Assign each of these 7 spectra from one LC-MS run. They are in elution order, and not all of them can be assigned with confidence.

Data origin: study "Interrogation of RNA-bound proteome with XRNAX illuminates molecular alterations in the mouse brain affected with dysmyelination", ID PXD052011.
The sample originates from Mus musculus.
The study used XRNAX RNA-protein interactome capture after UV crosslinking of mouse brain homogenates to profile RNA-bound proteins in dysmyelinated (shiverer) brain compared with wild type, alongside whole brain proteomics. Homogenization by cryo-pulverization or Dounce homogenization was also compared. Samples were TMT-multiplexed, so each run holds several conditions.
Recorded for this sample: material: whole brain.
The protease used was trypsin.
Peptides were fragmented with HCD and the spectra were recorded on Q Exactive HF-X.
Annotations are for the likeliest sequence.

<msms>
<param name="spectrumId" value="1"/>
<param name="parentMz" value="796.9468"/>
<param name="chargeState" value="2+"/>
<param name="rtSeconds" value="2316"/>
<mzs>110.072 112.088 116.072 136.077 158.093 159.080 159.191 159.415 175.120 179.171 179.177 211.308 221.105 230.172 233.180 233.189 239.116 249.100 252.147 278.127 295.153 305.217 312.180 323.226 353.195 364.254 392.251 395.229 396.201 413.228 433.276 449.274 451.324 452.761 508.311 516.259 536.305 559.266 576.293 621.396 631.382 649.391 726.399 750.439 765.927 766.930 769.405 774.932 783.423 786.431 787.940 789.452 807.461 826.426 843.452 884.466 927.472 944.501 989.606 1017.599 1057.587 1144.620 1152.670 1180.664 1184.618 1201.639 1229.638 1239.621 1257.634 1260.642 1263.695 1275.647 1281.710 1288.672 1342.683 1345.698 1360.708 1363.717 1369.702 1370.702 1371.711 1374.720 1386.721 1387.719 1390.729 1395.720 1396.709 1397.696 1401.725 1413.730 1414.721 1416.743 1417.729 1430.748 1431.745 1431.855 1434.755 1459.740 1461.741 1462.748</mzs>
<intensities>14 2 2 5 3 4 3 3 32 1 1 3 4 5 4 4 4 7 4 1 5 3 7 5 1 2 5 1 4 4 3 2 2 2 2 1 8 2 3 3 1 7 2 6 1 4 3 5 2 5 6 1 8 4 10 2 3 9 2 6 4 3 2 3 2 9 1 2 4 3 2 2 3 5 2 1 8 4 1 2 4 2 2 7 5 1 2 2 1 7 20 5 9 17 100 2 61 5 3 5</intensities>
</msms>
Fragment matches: 175.120 (y1); 312.180 (y2); 413.228 (y3); 576.293 (y4); 786.431 (y6); 843.452 (y7); 944.501 (y8); 1057.587 (y9); 1144.620 (y10); 1201.639 (y11); 392.251 (b1); 449.274 (b2); 536.305 (b3); 649.391 (b4); 750.439 (b5); 807.461 (b6); 1017.599 (b8); 1180.664 (b9); 1281.710 (b10); 158.093 (y1-17); 295.153 (y2-17); 396.201 (y3-17); 559.266 (y4-17); 769.405 (y6-17); 826.426 (y7-17); 927.472 (y8-17); 1184.618 (y11-17); 631.382 (b4-18); 789.452 (b6-18); 1263.695 (b10-18); 364.254 (a1); 508.311 (a3); 621.396 (a4); 989.606 (a8); 1152.670 (a9); 787.940 (parent-18^2+); 110.072 (H immonium); 112.088 (R-17 immonium); 136.077 (Y immonium); 305.217 (cleaved tag)
Ranked matches:
1. [TMTpro]-SGSITGPLYTHR - 99%
Error: +9.3 ppm | Matched intensity: 35% | Bonds covered: 10 of 11 | Specificity: one end was not made by the enzyme

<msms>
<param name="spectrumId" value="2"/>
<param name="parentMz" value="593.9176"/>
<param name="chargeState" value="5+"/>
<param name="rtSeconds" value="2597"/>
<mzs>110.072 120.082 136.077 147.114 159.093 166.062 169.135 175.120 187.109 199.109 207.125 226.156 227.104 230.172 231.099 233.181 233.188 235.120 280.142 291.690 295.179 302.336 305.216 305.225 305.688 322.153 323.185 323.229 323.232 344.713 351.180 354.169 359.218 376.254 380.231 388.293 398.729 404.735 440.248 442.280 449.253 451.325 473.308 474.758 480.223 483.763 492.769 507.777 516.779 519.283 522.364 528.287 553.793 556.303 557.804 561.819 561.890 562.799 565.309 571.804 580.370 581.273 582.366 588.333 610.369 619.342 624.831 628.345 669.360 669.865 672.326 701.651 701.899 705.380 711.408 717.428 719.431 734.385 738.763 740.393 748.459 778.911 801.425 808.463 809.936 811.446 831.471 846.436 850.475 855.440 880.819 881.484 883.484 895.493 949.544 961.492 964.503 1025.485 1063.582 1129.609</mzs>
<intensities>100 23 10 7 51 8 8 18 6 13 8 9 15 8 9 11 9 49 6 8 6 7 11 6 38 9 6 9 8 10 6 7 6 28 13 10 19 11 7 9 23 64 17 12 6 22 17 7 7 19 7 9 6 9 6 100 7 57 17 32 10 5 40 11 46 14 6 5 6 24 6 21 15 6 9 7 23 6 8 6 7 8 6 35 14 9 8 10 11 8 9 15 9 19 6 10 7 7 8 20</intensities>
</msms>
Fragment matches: 451.325 (y1); 582.366 (y2); 291.690 (y2^2+); 711.408 (y3); 808.463 (y4); 404.735 (y4^2+); 895.493 (y5); 516.779 (y6^2+); 1129.609 (y7); 565.309 (y7^2+); 669.360 (y9^2+); 740.393 (y11^2+); 855.440 (y13^2+); 376.254 (b1); 473.308 (b2); 610.369 (b3); 305.688 (b3^2+); 398.729 (b4^2+); 449.253 (b5^2+); 492.769 (b6^2+); 528.287 (b7^2+); 571.804 (b8^2+); 628.345 (b9^2+); 778.911 (b12^2+); 507.777 (y6-18^2+); 556.303 (y7-18^2+); 624.831 (y8-18^2+); 846.436 (y13-18^2+); 440.248 (b5-18^2+); 483.763 (b6-18^2+); 519.283 (b7-18^2+); 562.799 (b8-18^2+); 619.342 (b9-18^2+); 669.865 (b10-18^2+); 734.385 (b11-18^2+); 199.109 (internal PE-28); 207.125 (internal PH-28); 227.104 (internal PE); 231.099 (internal TE); 235.120 (internal PH); 280.142 (internal AAH); 322.153 (internal PHS); 351.180 (internal AAAH); 110.072 (H immonium); 159.093 (W immonium); 305.216 (cleaved tag)
Ranked matches:
1. [TMTpro]-APHWTSASLTEAAAHPHSPEMK[TMTpro] selected as M+1 - 99%
Matched intensity: 61% | Bonds covered: 19 of 21

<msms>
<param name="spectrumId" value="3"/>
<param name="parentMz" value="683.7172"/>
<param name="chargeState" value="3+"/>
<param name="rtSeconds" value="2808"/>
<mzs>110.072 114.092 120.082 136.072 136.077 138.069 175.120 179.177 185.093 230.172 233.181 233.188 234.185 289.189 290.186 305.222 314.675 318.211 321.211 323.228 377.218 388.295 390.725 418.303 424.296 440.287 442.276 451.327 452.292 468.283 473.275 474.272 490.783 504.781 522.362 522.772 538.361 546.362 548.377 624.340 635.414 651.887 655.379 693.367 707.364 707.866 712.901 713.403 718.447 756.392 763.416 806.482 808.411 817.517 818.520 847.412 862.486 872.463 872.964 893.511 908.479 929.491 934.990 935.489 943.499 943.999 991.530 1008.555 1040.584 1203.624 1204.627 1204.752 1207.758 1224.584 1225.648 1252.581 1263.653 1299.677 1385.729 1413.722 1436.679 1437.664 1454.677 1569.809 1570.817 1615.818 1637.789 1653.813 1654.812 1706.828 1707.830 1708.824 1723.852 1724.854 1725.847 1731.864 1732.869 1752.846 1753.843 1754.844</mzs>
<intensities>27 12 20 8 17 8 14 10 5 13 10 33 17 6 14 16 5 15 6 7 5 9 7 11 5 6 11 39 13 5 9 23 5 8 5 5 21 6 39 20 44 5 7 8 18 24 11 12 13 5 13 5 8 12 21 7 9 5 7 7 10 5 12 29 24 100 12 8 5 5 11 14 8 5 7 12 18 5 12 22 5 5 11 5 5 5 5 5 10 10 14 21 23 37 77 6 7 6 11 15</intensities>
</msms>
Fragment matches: 451.327 (y1); 538.361 (y2); 635.414 (y3); 318.211 (y3^2+); 806.482 (y5); 893.511 (y6); 1040.584 (y7); 712.901 (y10^2+); 452.292 (b1); 624.340 (b3); 390.725 (b4^2+); 1008.555 (b6); 504.781 (b6^2+); 1299.677 (b9); 1413.722 (b10); 707.364 (b10^2+); 763.416 (b4-17); 862.486 (b5-17); 991.530 (b6-17); 1225.648 (b8-17); 424.296 (a1); 1385.729 (a10); 120.082 (F immonium); 707.866 (b10^2+ isotope); 713.403 (y10^2+ isotope)
Ranked matches:
1. [TMTpro]-FGDRVEFSGNPSK[TMTpro] selected as M+1 - 99%
Matched intensity: 27% | Bonds covered: 10 of 12

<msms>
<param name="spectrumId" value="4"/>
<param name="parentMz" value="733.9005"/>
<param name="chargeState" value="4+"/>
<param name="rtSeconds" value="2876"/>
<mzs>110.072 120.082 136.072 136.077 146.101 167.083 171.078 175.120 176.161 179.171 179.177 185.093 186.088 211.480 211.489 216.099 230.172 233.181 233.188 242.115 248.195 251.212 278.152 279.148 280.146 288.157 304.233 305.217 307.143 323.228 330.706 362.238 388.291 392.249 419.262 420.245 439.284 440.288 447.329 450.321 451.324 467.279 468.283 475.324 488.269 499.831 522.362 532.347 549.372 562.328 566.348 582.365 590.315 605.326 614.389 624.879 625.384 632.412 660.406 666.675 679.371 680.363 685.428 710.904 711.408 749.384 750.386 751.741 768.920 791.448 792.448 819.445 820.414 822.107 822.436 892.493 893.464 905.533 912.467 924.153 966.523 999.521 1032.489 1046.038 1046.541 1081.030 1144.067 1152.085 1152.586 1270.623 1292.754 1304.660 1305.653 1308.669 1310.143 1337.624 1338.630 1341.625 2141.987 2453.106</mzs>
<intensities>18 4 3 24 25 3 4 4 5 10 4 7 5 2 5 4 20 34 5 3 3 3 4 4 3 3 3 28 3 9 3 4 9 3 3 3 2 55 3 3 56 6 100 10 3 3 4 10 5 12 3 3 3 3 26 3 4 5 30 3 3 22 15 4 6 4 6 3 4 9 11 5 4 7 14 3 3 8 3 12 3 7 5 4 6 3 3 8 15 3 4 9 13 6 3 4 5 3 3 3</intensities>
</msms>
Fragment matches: 451.324 (y1); 566.348 (y2); 499.831 (y3^2+); 624.879 (y5^2+); 710.904 (y7^2+); 362.238 (b1); 475.324 (b2); 532.347 (b3); 660.406 (b4); 791.448 (b5); 892.493 (b6); 447.329 (a2); 632.412 (a4); 136.077 (Y immonium); 305.217 (cleaved tag); 625.384 (y5^2+ isotope); 711.408 (y7^2+ isotope); 792.448 (b5 isotope)
Ranked matches:
1. [TMTpro]-GLGQMTTNADTDGDSYK[TMTpro]DK[TMTpro] selected as M+3 - 75%
2. [TMTpro]-GLGQMTTN[Deamidated]ADTDGDSYK[TMTpro]DK[TMTpro] selected as M+2 - 15%

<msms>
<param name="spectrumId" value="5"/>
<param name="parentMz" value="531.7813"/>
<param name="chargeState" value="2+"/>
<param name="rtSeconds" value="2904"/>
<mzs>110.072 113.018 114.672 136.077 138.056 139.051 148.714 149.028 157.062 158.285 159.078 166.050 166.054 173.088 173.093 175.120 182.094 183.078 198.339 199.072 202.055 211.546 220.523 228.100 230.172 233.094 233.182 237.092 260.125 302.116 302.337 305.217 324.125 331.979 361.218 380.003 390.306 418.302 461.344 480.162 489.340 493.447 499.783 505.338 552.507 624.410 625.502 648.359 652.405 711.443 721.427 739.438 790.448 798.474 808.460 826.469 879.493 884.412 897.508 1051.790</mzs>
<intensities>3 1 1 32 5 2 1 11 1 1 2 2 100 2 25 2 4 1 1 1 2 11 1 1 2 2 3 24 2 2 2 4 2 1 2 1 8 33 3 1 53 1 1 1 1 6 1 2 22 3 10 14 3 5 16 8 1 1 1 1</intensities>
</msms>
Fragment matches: 166.054 (y1); 237.092 (y2); 324.125 (y3); 418.302 (b1); 489.340 (b2); 652.405 (b3); 739.438 (b4); 826.469 (b5); 897.508 (b6); 173.093 (y2-64); 260.125 (y3-64); 721.427 (b4-18); 808.460 (b5-18); 879.493 (b6-18); 390.306 (a1); 461.344 (a2); 624.410 (a3); 711.443 (a4); 798.474 (a5); 499.783 (parent-64^2+); 159.078 (internal SA); 136.077 (Y immonium); 305.217 (cleaved tag)
Ranked matches:
1. [TMTpro]-LAYSSAM[Oxidation] - 99%
Error: +8.7 ppm | Matched intensity: 82% | Bonds covered: 6 of 6 | Specificity: one end was not made by the enzyme

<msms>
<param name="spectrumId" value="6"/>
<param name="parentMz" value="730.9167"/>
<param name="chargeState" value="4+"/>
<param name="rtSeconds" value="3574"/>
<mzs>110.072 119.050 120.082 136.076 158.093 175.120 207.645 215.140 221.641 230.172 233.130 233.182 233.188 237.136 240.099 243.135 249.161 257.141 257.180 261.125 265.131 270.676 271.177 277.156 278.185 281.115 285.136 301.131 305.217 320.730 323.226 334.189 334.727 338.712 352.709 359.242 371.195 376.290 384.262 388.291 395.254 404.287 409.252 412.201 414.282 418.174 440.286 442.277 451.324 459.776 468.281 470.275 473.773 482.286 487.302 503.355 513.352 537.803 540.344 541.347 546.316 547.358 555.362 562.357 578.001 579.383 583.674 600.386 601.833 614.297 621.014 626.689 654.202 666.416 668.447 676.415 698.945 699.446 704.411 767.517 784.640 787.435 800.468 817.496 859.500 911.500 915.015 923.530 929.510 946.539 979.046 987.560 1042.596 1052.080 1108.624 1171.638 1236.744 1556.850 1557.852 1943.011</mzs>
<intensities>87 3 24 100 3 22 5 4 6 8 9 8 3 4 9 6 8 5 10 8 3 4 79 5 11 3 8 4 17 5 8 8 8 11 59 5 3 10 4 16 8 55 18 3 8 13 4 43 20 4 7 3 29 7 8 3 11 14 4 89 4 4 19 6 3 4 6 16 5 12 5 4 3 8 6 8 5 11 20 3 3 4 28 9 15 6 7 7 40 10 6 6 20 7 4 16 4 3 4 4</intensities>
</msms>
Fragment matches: 175.120 (y1); 359.242 (y3); 487.302 (y4); 600.386 (y5); 800.468 (y7); 929.510 (y8); 1042.596 (y9); 1171.638 (y10); 859.500 (y12^2+); 923.530 (y13^2+); 987.560 (y14^2+); 1052.080 (y15^2+); 1108.624 (y16^2+); 404.287 (b1); 541.347 (b2); 271.177 (b2^2+); 704.411 (b3); 352.709 (b3^2+); 817.496 (b4); 409.252 (b4^2+); 946.539 (b5); 473.773 (b5^2+); 537.803 (b6^2+); 601.833 (b7^2+); 583.674 (b9^3+); 626.689 (b10^3+); 158.093 (y1-17); 470.275 (y4-17); 911.500 (y8-18); 915.015 (y13-17^2+); 979.046 (y14-17^2+); 376.290 (a1); 513.352 (a2); 676.415 (a3); 215.140 (internal LE-28); 243.135 (internal LE); 249.161 (internal YL-28); 277.156 (internal YL); 301.131 (internal HY); 371.195 (internal LEQ); 547.358 (internal NK[TMTpro]); 562.357 (internal K[TMTpro]E); 110.072 (H immonium); 136.076 (Y immonium); 305.217 (cleaved tag)
Ranked matches:
1. [TMTpro]-VHYLEQQNK[TMTpro]EIEAEIQALR selected as M+1 - 99%
Matched intensity: 68% | Bonds covered: 15 of 18

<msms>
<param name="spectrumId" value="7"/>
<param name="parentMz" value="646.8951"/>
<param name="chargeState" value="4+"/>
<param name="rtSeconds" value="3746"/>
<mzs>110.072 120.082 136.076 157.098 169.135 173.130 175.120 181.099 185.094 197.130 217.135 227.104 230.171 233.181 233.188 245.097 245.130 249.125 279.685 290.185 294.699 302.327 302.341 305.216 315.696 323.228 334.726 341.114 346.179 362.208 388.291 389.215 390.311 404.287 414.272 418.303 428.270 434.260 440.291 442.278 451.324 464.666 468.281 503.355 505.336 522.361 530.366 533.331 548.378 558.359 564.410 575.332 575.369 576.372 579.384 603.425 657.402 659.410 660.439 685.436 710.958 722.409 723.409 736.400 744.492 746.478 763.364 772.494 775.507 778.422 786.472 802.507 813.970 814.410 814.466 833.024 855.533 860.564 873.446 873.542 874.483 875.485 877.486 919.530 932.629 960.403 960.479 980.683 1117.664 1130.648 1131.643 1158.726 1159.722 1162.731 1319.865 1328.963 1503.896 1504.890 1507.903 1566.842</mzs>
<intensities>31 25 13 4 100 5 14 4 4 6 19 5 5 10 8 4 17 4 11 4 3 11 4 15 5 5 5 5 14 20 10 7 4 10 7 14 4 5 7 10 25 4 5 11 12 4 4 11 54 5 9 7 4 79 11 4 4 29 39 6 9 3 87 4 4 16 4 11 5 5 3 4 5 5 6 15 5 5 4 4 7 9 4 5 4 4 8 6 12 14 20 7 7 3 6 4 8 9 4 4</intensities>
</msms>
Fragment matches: 451.324 (y1); 548.378 (y2); 980.683 (y3); 1319.865 (y6); 660.439 (y6^2+); 710.958 (y7^2+); 833.024 (y9^2+); 418.303 (b1); 505.336 (b2); 576.372 (b3); 723.409 (b4); 919.530 (b6); 530.366 (y2-18); 558.359 (b3-18); 659.410 (b4-64); 855.533 (b6-64); 390.311 (a1); 346.179 (internal PFT); 772.494 (internal PELK[TMTpro]); 120.082 (F immonium); 305.216 (cleaved tag)
Ranked matches:
1. [TMTpro]-LSAM[Oxidation]PVPFTPELK[TMTpro]PK[TMTpro] selected as M+1 - 99%
Matched intensity: 41% | Bonds covered: 10 of 14